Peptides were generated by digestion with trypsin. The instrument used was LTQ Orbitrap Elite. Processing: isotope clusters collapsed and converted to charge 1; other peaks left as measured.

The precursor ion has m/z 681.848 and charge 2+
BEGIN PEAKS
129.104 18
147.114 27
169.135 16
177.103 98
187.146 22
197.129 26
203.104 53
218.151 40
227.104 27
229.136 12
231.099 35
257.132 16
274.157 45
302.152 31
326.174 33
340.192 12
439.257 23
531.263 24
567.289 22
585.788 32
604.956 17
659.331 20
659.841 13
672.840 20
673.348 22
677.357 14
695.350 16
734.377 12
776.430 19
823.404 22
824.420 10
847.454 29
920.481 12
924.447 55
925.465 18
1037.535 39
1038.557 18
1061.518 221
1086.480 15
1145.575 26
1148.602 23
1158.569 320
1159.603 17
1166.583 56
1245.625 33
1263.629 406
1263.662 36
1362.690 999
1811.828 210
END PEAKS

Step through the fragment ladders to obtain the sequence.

Neutral precursor mass: 1361.681 Da, from m/z 681.848 at charge 2+.

y ladder, starting at 19.018 for water plus a proton, read from the C-terminus:
y1 147.114: +128.096 = K
y2 218.151: +71.037 = A
y? 567.289: +349.138 = maybe W + Y; order not shown
y? 695.350: +128.061 = Q
y? 823.404: +128.054 = Q
y? 924.447: +101.043 = T
y? 1037.535: +113.088 = L/I
y? 1166.583: +129.048 = E
y? 1263.629: +97.046 = P
Remaining mass between the last y ion and MH+: 99.06 = V

b ladder, read from the N-terminal end, beginning with a proton (1.007):
b2 197.129: +196.122 = maybe P + V; order not shown
b3 326.174: +129.045 = E
b4 439.257: +113.083 = L/I

Partial sequence: VPELTQQ(349.138 Da)AK. L is written for L/I.

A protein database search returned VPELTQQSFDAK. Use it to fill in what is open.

349.138: SFD, 349.127 by calculation
Its calculated mass is 1361.683 Da, and the precursor gives 1361.681.

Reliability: 99%
Fragment ions: y1 +K = 147.114, y2 +A = 218.151, y5 +SFD = 567.289, y6 +Q = 695.350, y7 +Q = 823.404, y8 +T = 924.447, y9 +L = 1037.535, y10 +E = 1166.583, y11 +P = 1263.629, b2 +VP = 197.129, b3 +E = 326.174, b4 +L = 439.257, b10 = 1145.575, y1-H2O = 129.104, y11-H2O = 1245.625, a2 = 169.135, precursor-H2O++ = 672.840, precursor-NH3++ = 673.348, internal PEL = 340.192